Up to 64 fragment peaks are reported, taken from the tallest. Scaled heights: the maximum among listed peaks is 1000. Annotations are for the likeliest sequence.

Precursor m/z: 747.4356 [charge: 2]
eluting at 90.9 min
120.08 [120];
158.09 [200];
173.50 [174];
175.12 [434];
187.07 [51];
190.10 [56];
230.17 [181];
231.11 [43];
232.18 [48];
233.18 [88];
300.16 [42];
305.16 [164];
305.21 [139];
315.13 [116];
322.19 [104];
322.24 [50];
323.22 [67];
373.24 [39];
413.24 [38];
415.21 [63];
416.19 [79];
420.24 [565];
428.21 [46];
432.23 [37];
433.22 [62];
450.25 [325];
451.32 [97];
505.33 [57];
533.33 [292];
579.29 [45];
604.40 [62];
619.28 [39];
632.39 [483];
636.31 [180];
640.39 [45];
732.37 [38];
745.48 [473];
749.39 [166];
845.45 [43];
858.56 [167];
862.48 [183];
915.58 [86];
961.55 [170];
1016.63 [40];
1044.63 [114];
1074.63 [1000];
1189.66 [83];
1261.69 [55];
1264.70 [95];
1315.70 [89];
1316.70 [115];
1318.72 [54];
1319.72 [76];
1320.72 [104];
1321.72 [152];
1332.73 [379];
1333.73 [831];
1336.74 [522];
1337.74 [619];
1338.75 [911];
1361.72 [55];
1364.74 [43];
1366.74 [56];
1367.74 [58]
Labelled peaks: 175.12: y1 +R; 322.19: y2 +F; 450.25: y3 +Q; 579.29: y4 +E; 636.31: y5 +G; 749.39: y6 +L; 862.48: y7 +L; 961.55: y8 +V; 1074.63: y9 +L; 420.24: b1 +[+304.2071]-D; 533.33: b2 +L; 632.39: b3 +V; 745.48: b4 +L; 858.56: b5 +L; 915.58: b6 +G; 1044.63: b7 +E; 158.09: y1-NH3; 305.16: y2-NH3; 432.23: y3-H2O; 433.22: y3-NH3; 619.28: y5-NH3; 732.37: y6-NH3; 845.45: y7-NH3; 505.33: a2; 604.40: a3; 1016.63: a7; 187.07: internal GE; 300.16: internal LGE; 315.13: internal GEQ; 413.24: internal LLGE; 428.21: internal LGEQ; 120.08: imm. F; 305.21: tag ion
Best candidate: [+304.2071]-DLVLLGEQFR - 99%
PTMs: a TMTpro tag on the N-terminus; Elemental formula: C62[13C]7H113N15[15N]2O19; Calculated mass: 1492.8574 Da; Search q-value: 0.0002; Protein: Guanylate cyclase soluble subunit beta-1 (Gucy1b1, P20595); Location: 351-360; Taxon: Rattus norvegicus; Measured neutral mass: 1492.857 Da

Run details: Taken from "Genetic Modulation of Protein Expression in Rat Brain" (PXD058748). The sample derives from Rattus norvegicus. Sample details: material: whole brain. The peptides result from digestion with trypsin. The spectra come from Orbitrap Fusion, and fragmentation was by HCD.